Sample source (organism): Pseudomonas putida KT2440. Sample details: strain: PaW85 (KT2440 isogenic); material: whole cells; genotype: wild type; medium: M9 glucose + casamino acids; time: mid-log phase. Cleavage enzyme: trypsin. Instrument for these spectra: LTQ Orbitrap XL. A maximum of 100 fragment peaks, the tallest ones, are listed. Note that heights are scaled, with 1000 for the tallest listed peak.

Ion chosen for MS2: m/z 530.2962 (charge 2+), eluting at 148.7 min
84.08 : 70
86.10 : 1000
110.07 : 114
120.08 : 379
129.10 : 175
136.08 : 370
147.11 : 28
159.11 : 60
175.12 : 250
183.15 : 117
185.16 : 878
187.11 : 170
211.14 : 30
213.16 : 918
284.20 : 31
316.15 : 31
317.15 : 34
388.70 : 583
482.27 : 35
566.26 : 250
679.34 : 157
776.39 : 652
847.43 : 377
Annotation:
* 175.12 = y(1) +R
* 566.26 = y(4) +FED
* 679.34 = y(5) +L
* 776.39 = y(6) +P
* 388.70 = y(6)^2
* 847.43 = y(7) +A
* 213.16 = b(2) +VL
* 284.20 = b(3) +A
* 185.16 = a(2)
* 183.15 = internal-PL-CO
* 211.14 = internal-PL
* 86.10 = immonium L/I
* 120.08 = immonium F
Candidate: VLAPLFEDR (99%)
Formula: C49H78N12O14; Bonds covered: 5 of 8; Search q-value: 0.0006; From protein: P-type Zn(2+) transporter (cadA-III, Q88CP1); Residues: 464-472; Order not shown by the fragments: V1-L2, F6-D8